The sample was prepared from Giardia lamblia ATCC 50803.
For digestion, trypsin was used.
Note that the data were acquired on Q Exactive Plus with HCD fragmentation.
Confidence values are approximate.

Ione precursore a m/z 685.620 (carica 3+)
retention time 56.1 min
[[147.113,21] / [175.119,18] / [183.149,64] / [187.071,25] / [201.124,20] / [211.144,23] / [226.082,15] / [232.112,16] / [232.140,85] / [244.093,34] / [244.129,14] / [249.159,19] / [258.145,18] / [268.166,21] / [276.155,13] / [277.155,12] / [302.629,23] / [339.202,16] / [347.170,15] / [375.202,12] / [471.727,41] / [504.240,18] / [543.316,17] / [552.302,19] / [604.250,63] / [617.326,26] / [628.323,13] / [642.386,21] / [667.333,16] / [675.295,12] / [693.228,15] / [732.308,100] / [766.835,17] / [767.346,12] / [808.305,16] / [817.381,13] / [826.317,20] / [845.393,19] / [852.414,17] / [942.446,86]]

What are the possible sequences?
C(+57.02)VSADC(+57.02)YAGEPIGAPC(+57.02)N(+0.98)GR (secure, 99%)

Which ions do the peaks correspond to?
m/z 732.308: y7
m/z 942.446: y9
m/z 232.140: y2
m/z 183.149: int PI-CO
m/z 604.250: y5
m/z 471.727: y9++
m/z 187.071: int AD
m/z 302.629: y5++
m/z 211.144: int PI
m/z 268.166: int PIG
m/z 845.393: y8
m/z 258.145: int VSA
m/z 175.119: y1
m/z 232.112: a2
m/z 339.202: int PIGA
m/z 693.228: b6
m/z 347.170: y3

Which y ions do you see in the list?
y1, y2, y3, y5, y7, y8 and y9.